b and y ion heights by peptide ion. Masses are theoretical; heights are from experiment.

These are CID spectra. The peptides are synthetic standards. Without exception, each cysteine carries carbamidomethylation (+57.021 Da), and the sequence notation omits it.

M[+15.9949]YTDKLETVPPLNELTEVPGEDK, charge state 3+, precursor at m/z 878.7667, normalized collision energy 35
262.140=0.3 [y2]
273.132=0.1 [y5 2+]
311.106=0.8 [b2]
328.141=0.5 [b5 2+]
387.187=0.4 [y7 2+]
391.182=0.9 [y3]
412.154=0.8 [b3]
448.204=1.0 [y4]
449.205=0.6 [b7 2+]
494.253=0.4 [y9 2+]
499.729=0.6 [b8 2+]
527.181=2.5 [b4]
545.257=16.7 [y5]
549.263=1.9 [b9 2+]
558.775=0.6 [y10 2+]
597.789=1.2 [b10 2+]
644.325=6.3 [y6]
646.316=1.3 [b11 2+]
655.276=0.9 [b5]
672.338=1.0 [y12 2+]
720.864=1.3 [y13 2+]
768.360=1.8 [b6]
769.391=100.0 [y14 2+]
773.368=5.7 [y7]
818.925=4.1 [y15 2+]
824.400=9.6 [b14 2+]
869.449=2.0 [y16 2+]
897.402=1.2 [b7]
931.466=2.8 [b16 2+]
987.499=5.9 [y9]
990.512=1.6 [y18 2+]
995.988=2.7 [b17 2+]
998.450=2.8 [b8]
1045.522=11.8 [b18 2+]
1054.560=1.8 [y19 2+]
1097.518=38.7 [b9]
1116.542=1.4 [y10]
1122.559=0.7 [b20 2+]
1162.597=0.7 [y21 2+]
1194.571=0.7 [b10]
1230.585=2.3 [y11]
1244.594=0.6 [b22 2+]
1291.624=0.2 [b11]
1404.708=0.7 [b12]
1440.722=1.7 [y13]
1537.774=4.6 [y14]
1647.793=0.3 [b14]

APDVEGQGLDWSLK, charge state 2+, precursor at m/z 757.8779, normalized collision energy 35
260.197=2.2 [y2]
284.124=14.7 [b3]
347.229=9.7 [y3]
383.193=12.3 [b4]
473.753=0.1 [y8 2+]
502.264=0.4 [y9 2+]
512.235=23.6 [b5]
533.308=41.3 [y4]
566.785=1.1 [y10 2+]
569.257=4.7 [b6]
616.320=2.2 [y11 2+]
648.335=24.4 [y5]
673.833=1.7 [y12 2+]
697.315=18.4 [b7]
722.359=51.4 [y13 2+]
761.419=2.9 [y6]
818.441=59.5 [y7]
867.421=9.2 [b9]
946.499=10.2 [y8]
982.448=34.7 [b10]
1003.521=100.0 [y9]
1132.563=67.7 [y10]
1168.527=9.5 [b11]
1231.632=15.0 [y11]
1255.559=4.6 [b12]
1346.659=15.0 [y12]
1368.643=6.6 [b13]
1443.711=0.2 [y13]

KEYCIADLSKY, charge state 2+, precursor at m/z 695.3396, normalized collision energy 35
258.145=3.9 [b2]
310.176=16.7 [y2]
313.163=0.5 [y5 2+]
347.665=1.8 [b5 2+]
383.184=0.8 [b6 2+]
397.208=13.9 [y3]
405.224=0.4 [y7 2+]
421.208=7.4 [b3]
440.697=0.6 [b7 2+]
485.239=0.4 [y8 2+]
497.239=3.5 [b8 2+]
510.292=47.4 [y4]
540.755=1.0 [b9 2+]
581.239=6.5 [b4]
604.803=9.2 [b10 2+]
625.319=16.6 [y5]
631.292=1.3 [y10 2+]
765.360=24.9 [b6]
809.440=10.6 [y7]
880.387=84.5 [b7]
969.471=12.8 [y8]
993.471=61.8 [b8]
1080.503=100.0 [b9]
1132.534=34.0 [y9]
1208.598=9.7 [b10]
1261.577=39.4 [y10]

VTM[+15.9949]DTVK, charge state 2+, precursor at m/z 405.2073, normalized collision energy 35
147.113=8.9 [y1]
201.123=29.6 [b2]
246.181=3.2 [y2]
305.149=9.5 [y5 2+]
347.229=9.5 [y3]
348.159=11.0 [b3]
355.673=22.9 [y6 2+]
462.256=11.3 [y4]
463.186=6.1 [b4]
564.233=2.8 [b5]
609.291=100.0 [y5]
663.302=3.9 [b6]
710.339=52.6 [y6]

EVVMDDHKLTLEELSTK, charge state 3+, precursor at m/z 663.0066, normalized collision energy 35
224.642=0.1 [y4 2+]
229.118=5.0 [b2]
248.160=1.6 [y2]
289.163=0.4 [y5 2+]
328.187=3.0 [b3]
335.193=4.6 [y3]
410.227=1.6 [y7 2+]
413.674=1.1 [b7 2+]
448.277=9.1 [y4]
459.227=1.4 [b4]
460.750=2.8 [y8 2+]
477.721=2.3 [b8 2+]
517.292=5.3 [y9 2+]
534.263=3.2 [b9 2+]
574.254=2.3 [b5]
577.319=13.3 [y5]
581.340=18.4 [y10 2+]
641.329=12.7 [b11 2+]
649.869=24.0 [y11 2+]
689.281=2.1 [b6]
705.850=3.3 [b12 2+]
706.362=25.0 [y6]
707.383=27.5 [y12 2+]
764.896=50.2 [y13 2+]
770.372=3.4 [b13 2+]
819.446=21.6 [y7]
826.340=2.5 [b7]
830.417=82.9 [y14 2+]
879.951=100.0 [y15 2+]
920.494=26.7 [y8]
920.953=26.7 [b16 2+]
929.485=2.7 [y16 2+]
954.435=3.4 [b8]
1033.578=7.8 [y9]
1067.519=0.4 [b9]
1161.672=1.4 [y10]
1168.567=0.5 [b10]
1281.651=0.3 [b11]
1298.731=0.8 [y11]
1413.758=0.1 [y12]

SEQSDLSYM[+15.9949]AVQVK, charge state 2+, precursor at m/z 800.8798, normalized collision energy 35
246.181=6.8 [y2]
345.140=5.5 [b3]
374.240=36.4 [y3]
432.173=4.6 [b4]
471.242=0.3 [y8 2+]
473.308=20.4 [y4]
527.784=0.9 [y9 2+]
544.345=23.6 [y5]
547.199=14.3 [b5]
585.297=0.4 [y10 2+]
628.813=0.8 [y11 2+]
660.284=28.1 [b6]
691.381=29.0 [y6]
692.842=32.2 [y12 2+]
747.316=18.1 [b7]
757.364=1.7 [y13 2+]
854.444=51.9 [y7]
910.379=7.0 [b8]
941.476=100.0 [y8]
1054.560=40.2 [y9]
1057.414=12.1 [b9]
1128.451=13.6 [b10]
1169.587=17.2 [y10]
1227.520=47.9 [b11]
1256.619=24.8 [y11]
1355.578=21.7 [b12]
1384.678=2.4 [y12]
1454.647=24.8 [b13]
1513.720=0.1 [y13]

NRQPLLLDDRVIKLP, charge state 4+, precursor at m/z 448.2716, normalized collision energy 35
136.079=0.1 [b2 2+]
179.128=0.1 [y3 2+]
200.109=0.7 [b3 2+]
229.155=0.6 [y2]
235.670=0.2 [y4 2+]
248.635=9.5 [b4 2+]
271.151=0.6 [b2]
280.848=0.1 [y7 3+]
285.205=0.2 [y5 2+]
305.177=19.1 [b5 2+]
319.191=0.6 [y8 3+]
356.885=4.5 [y9 3+]
357.250=4.5 [y3]
361.719=18.9 [b6 2+]
394.580=11.0 [y10 3+]
399.210=16.3 [b3]
407.895=0.5 [b10 3+]
418.261=4.7 [b7 2+]
420.769=4.4 [y7 2+]
432.275=2.2 [y11 3+]
464.626=6.7 [y12 3+]
470.334=0.3 [y4]
475.775=1.5 [b8 2+]
478.282=6.4 [y8 2+]
478.612=6.4 [b12 3+]
496.263=0.6 [b4]
507.312=0.6 [y13 3+]
521.311=0.1 [b13 3+]
533.288=0.2 [b9 2+]
534.824=20.9 [y9 2+]
569.402=0.5 [y5]
591.366=100.0 [y10 2+]
609.347=4.9 [b5]
611.339=0.6 [b10 2+]
647.908=2.3 [y11 2+]
696.435=0.2 [y12 2+]
717.415=0.2 [b12 2+]
722.431=1.6 [b6]
725.503=0.1 [y6]
781.462=0.3 [b13 2+]
840.530=0.3 [y7]
955.557=0.1 [y8]

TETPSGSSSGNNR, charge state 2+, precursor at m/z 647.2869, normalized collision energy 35
231.098=17.0 [b2]
332.145=9.2 [b3]
403.205=3.0 [y3]
429.198=1.4 [b4]
460.226=1.7 [y4]
481.718=55.3 [y10 2+]
516.230=6.3 [b5]
532.242=100.0 [y11 2+]
547.258=6.9 [y5]
573.251=6.3 [b6]
596.763=12.7 [y12 2+]
634.290=10.7 [y6]
660.284=1.9 [b7]
721.322=7.5 [y7]
747.316=3.2 [b8]
778.344=5.2 [y8]
834.348=1.9 [b9]
865.376=0.9 [y9]
962.429=90.1 [y10]
1063.476=10.0 [y11]

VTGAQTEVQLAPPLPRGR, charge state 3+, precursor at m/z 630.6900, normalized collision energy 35
201.123=3.4 [b2]
232.140=0.1 [y2]
243.151=0.3 [y4 2+]
258.145=0.7 [b3]
299.693=0.4 [y5 2+]
329.182=2.6 [b4]
348.219=1.4 [y6 2+]
388.242=0.9 [y3]
396.746=44.1 [y7 2+]
432.264=6.0 [y8 2+]
457.241=2.0 [b5]
485.294=0.2 [y4]
488.806=2.2 [y9 2+]
552.835=6.5 [y10 2+]
558.288=6.9 [b6]
602.370=6.0 [y11 2+]
666.891=10.6 [y12 2+]
687.331=1.2 [b7]
695.431=0.8 [y6]
717.415=13.8 [y13 2+]
781.444=24.5 [y14 2+]
786.399=0.8 [b8]
792.484=0.9 [y7]
816.963=6.9 [y15 2+]
829.965=0.1 [b16 2+]
845.473=100.0 [y16 2+]
858.476=0.3 [b17 2+]
863.521=0.3 [y8]
895.997=15.6 [y17 2+]
914.458=0.3 [b9]
976.605=0.1 [y9]
1027.542=0.8 [b10]
1098.579=6.1 [b11]
1104.664=0.1 [y10]
1195.632=0.1 [b12]
1405.769=0.1 [b14]

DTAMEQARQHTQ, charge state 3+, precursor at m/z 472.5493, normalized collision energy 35
147.076=3.3 [y1]
193.095=0.1 [y3 2+]
217.082=14.1 [b2]
248.124=1.0 [y2]
257.124=0.2 [y4 2+]
288.119=2.4 [b3]
335.175=0.6 [y5 2+]
370.694=4.1 [y6 2+]
385.183=0.5 [y3]
419.159=2.9 [b4]
434.723=8.8 [y7 2+]
452.203=13.3 [b8 2+]
499.244=34.5 [y8 2+]
513.242=0.6 [y4]
516.232=0.3 [b9 2+]
548.202=1.0 [b5]
564.764=49.2 [y9 2+]
600.283=100.0 [y10 2+]
635.286=45.1 [b11 2+]
650.807=0.9 [y11 2+]
669.343=0.7 [y5]
740.380=0.1 [y6]
747.298=0.1 [b7]
868.438=0.1 [y7]
903.399=0.1 [b8]

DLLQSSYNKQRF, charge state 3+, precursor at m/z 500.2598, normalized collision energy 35
166.086=1.1 [y1]
229.118=20.6 [b2]
289.674=0.7 [y4 2+]
322.187=0.2 [y2]
342.202=8.5 [b3]
346.696=1.0 [y5 2+]
428.227=2.4 [y6 2+]
450.246=1.6 [y3]
470.261=2.9 [b4]
471.743=5.5 [y7 2+]
515.259=20.9 [y8 2+]
525.267=0.2 [b9 2+]
557.293=0.5 [b5]
578.341=0.5 [y4]
579.289=47.5 [y9 2+]
635.831=100.0 [y10 2+]
644.325=0.3 [b6]
667.347=1.5 [b11 2+]
692.373=0.3 [y11 2+]
692.384=0.3 [y5]
807.388=0.1 [b7]
855.447=0.1 [y6]
921.431=0.1 [b8]
942.479=0.1 [y7]
1029.511=0.1 [y8]
1049.526=0.1 [b9]

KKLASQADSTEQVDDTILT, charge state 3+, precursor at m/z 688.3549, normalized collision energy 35
221.163=0.1 [b4 2+]
233.150=3.3 [y2]
257.197=0.2 [b2]
346.234=0.3 [y3]
364.227=0.3 [b7 2+]
370.281=0.4 [b3]
421.740=2.8 [b8 2+]
441.318=1.0 [b4]
447.281=0.9 [y4]
465.256=0.9 [b9 2+]
515.780=2.2 [b10 2+]
528.350=1.3 [b5]
562.308=0.9 [y5]
580.301=12.2 [b11 2+]
644.331=11.8 [b12 2+]
656.409=3.3 [b6]
677.335=11.2 [y6]
693.865=3.3 [b13 2+]
727.446=0.7 [b7]
751.378=2.3 [b14 2+]
776.404=0.5 [y7]
808.892=2.3 [b15 2+]
842.473=1.9 [b8]
859.416=8.7 [b16 2+]
904.462=0.9 [y8]
915.958=100.0 [b17 2+]
929.505=0.8 [b9]
967.981=0.5 [y18 2+]
972.500=71.4 [b18 2+]
1030.553=0.8 [b10]
1033.505=0.4 [y9]
1134.552=0.3 [y10]
1159.595=0.8 [b11]
1221.584=0.1 [y11]
1287.654=0.1 [b12]
1336.611=0.1 [y12]
1386.722=0.1 [b13]
1407.649=0.1 [y13]
1616.776=0.1 [b15]

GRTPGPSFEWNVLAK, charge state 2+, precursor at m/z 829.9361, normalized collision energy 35
315.178=21.3 [b3]
327.172=4.1 [b7 2+]
331.234=36.7 [y3]
412.230=4.6 [b4]
430.237=45.7 [y7 2+]
430.302=45.7 [y4]
469.252=11.9 [b5]
503.771=1.5 [y8 2+]
544.345=21.5 [y5]
547.287=1.4 [y9 2+]
558.267=6.5 [b10 2+]
595.814=4.3 [y10 2+]
615.289=49.9 [b11 2+]
624.325=5.6 [y11 2+]
653.337=10.3 [b7]
664.823=84.1 [b12 2+]
672.851=42.1 [y12 2+]
721.365=83.5 [b13 2+]
723.375=10.4 [y13 2+]
730.425=65.6 [y6]
756.883=100.0 [b14 2+]
800.405=30.0 [b8]
801.425=22.6 [y14 2+]
859.467=13.1 [y7]
929.448=70.2 [b9]
1006.536=5.8 [y8]
1093.568=2.9 [y9]
1115.527=37.2 [b10]
1190.620=11.1 [y10]
1229.570=56.3 [b11]
1247.642=8.6 [y11]
1328.638=89.4 [b12]
1344.695=42.3 [y12]
1441.722=93.5 [b13]
1445.742=13.3 [y13]
1512.759=66.2 [b14]

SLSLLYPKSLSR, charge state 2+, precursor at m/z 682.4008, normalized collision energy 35
201.123=2.1 [b2]
262.151=2.3 [y2]
288.155=7.0 [b3]
344.211=3.3 [y6 2+]
375.235=2.5 [y3]
401.239=6.6 [b4]
425.743=7.9 [y7 2+]
462.267=6.9 [y4]
482.285=6.6 [y8 2+]
495.287=2.5 [b9 2+]
514.324=10.3 [b5]
538.827=14.0 [y9 2+]
582.343=42.7 [y10 2+]
590.362=6.2 [y5]
595.345=2.7 [b11 2+]
677.387=0.6 [b6]
687.415=49.1 [y6]
774.440=2.3 [b7]
850.478=100.0 [y7]
902.535=2.0 [b8]
963.562=33.4 [y8]
989.567=2.7 [b9]
1076.646=5.4 [y9]
1102.651=2.7 [b10]
1163.678=5.7 [y10]
1189.683=2.8 [b11]
1276.762=0.2 [y11]